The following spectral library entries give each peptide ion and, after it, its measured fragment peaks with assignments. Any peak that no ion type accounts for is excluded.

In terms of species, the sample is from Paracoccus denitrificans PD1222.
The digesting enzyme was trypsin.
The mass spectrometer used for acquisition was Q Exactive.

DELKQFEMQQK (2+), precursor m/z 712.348
101.072[10%] [imm Q]
104.054[9%] [imm M]
120.081[3%] [imm F]
129.103[100%] [y1-H2O]
130.087[7%] [y1-NH3]
147.113[16%] [y1]
217.082[22%] [a2]
242.186[20%] [int LK]
245.077[53%] [b2]
257.162[13%] [y2-H2O]
258.145[15%] [y2-NH3]
260.106[3%] [int MQ]
275.172[14%] [y2]
358.160[9%] [b3]
370.244[2%] [int LKQ]
385.221[3%] [y3-H2O]
386.203[9%] [y3-NH3]
403.230[4%] [y3]
533.774[4%] [y8(2+)]
534.270[20%] [y4]
596.303[3%] [b5-H2O]
614.313[11%] [b5]
663.310[9%] [y5]
703.348[2%] [p-H2O(2+)]
703.836[3%] [p-NH3(2+)]
704.334[3%] [p-NH3(2+) isotope]
810.381[23%] [y6]
920.434[7%] [y7-H2O]
921.423[18%] [y7-NH3]
938.436[25%] [y7]
1066.545[13%] [y8]
Reliability: 99%

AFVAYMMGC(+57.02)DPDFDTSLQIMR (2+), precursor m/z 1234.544
175.119[13%] [y1]
191.118[10%] [a2]
219.113[35%] [b2]
235.108[8%] [int AY]
267.116[3%] [int YM-CO]
295.113[3%] [int YM]
306.161[14%] [y2]
318.182[43%] [b3]
334.176[2%] [int VAY]
361.224[3%] [a4]
366.149[10%] [int AYM]
389.220[25%] [b4]
419.246[11%] [y3]
464.126[6%] [int MGC(+57.02)D]
475.181[3%] [int DPDF]
497.188[2%] [int AYMM]
524.292[12%] [a5]
547.304[15%] [y4]
552.287[17%] [b5]
655.330[6%] [a6]
660.386[3%] [y5]
683.324[17%] [b6]
747.419[11%] [y6]
814.368[2%] [b7]
848.468[36%] [y7]
963.498[12%] [y8]
1110.562[19%] [y9]
1225.598[3%] [y10]
1322.643[100%] [y11]
1437.666[16%] [y12]
1597.696[16%] [y13]
1654.721[54%] [y14]
1785.752[38%] [y15]
1916.806[23%] [y16]
2079.869[6%] [y17]
2150.905[3%] [y18]
Reliability: 99%

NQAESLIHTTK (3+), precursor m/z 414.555
86.097[100%] [imm L/I]
87.056[72%] [a1]
101.072[11%] [imm Q]
102.056[32%] [imm E]
110.072[54%] [imm H]
129.103[38%] [y1-H2O]
130.087[24%] [y1-NH3]
147.113[40%] [y1]
173.092[54%] [int AE-CO]
173.129[26%] [int SL-CO]
183.076[9%] [int AE-H2O]
201.087[39%] [int AE]
201.123[11%] [int SL]
226.082[40%] [b2-NH3]
239.114[18%] [int HT]
243.109[29%] [b2]
243.637[22%] [y4(2+)]
248.161[17%] [y2]
251.150[11%] [int IH]
270.108[9%] [int AES-H2O]
288.119[13%] [int AES]
300.179[14%] [y5(2+)]
349.208[40%] [y3]
356.722[19%] [y6(2+)]
391.233[8%] [y7-H2O(2+)]
400.238[34%] [y7(2+)]
455.754[63%] [y8-H2O(2+)]
464.758[16%] [y8(2+)]
468.257[19%] [y4-H2O]
486.267[61%] [y4]
500.280[13%] [y9(2+)]
599.352[37%] [y5]
712.435[14%] [y6]
799.467[33%] [y7]
Reliability: 99%

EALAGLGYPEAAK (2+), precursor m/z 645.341
102.056[9%] [a1]
129.066[3%] [int AG]
129.102[10%] [y1-H2O]
130.087[6%] [y1-NH3]
136.076[7%] [imm Y]
143.118[7%] [int GL-CO]
147.113[12%] [y1]
157.133[18%] [int AL-CO]
171.113[8%] [int GL]
173.092[28%] [a2]
183.077[19%] [b2-H2O]
185.129[14%] [int AL]
200.140[3%] [y2-H2O]
201.087[100%] [b2]
218.150[8%] [y2]
227.103[10%] [int PE]
228.135[6%] [int GLG]
242.150[12%] [int LAG]
289.187[15%] [y3]
296.161[41%] [b3-H2O]
298.139[14%] [int PEA]
314.171[43%] [b3]
367.199[17%] [b4-H2O]
369.176[12%] [int PEAA]
385.210[5%] [b4]
414.234[5%] [a5]
424.220[19%] [b5-H2O]
442.228[6%] [b5]
497.272[5%] [y5-H2O]
515.283[80%] [y5]
537.302[3%] [b6-H2O]
678.342[13%] [y6]
735.367[69%] [y7]
848.451[14%] [y8]
905.473[61%] [y9]
976.511[43%] [y10]
1089.596[10%] [y11]
Reliability: 99%